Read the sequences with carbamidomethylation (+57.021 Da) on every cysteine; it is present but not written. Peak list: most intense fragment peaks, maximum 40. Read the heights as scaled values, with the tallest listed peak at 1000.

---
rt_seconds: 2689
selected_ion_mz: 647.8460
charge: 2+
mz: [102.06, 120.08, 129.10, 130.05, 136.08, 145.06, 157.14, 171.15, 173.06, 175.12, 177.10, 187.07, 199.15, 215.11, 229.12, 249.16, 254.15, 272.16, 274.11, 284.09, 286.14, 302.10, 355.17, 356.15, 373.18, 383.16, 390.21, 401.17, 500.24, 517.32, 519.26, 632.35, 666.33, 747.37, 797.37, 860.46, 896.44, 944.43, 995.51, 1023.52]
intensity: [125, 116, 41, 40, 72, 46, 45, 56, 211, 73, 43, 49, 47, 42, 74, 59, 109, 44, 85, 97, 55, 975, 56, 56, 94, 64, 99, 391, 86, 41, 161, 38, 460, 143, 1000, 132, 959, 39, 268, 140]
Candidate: ASIYIDDTAGIR
Reliability: 0.90
Chemical formula: C56H91N15O20
Calculated mass: 1293.6565 Da
Precursor mass error: +16.2 ppm
Cleavages seen: 6 of 11
Species: Carnobacterium maltaromaticum
Measured neutral mass: 1293.677 Da
Stretches of unproven order: A1-I3, T8-I11
Fragment annotation:
Imm-Y	136.08
y1	175.12
b3-H2O	254.15
b3	272.16
y5	517.32
y6	632.35
y7	747.37
y8	860.46
y9	1023.52
Apparently also in the isolation window: DGEVVMFENTR, charge 2, m/z 648.81; its peaks: b2 173.06, b3 302.10, y3 390.21, b4 401.17, b5 500.24, y4 519.26, y5 666.33, y6 797.37, y7 896.44, y8 995.51

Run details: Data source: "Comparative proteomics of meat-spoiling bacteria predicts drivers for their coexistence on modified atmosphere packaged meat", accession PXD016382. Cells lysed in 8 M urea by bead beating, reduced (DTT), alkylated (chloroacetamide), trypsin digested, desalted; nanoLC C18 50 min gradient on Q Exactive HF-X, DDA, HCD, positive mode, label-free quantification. The proteins had been digested by trypsin. Data were collected with HCD fragmentation on Q Exactive HF-X.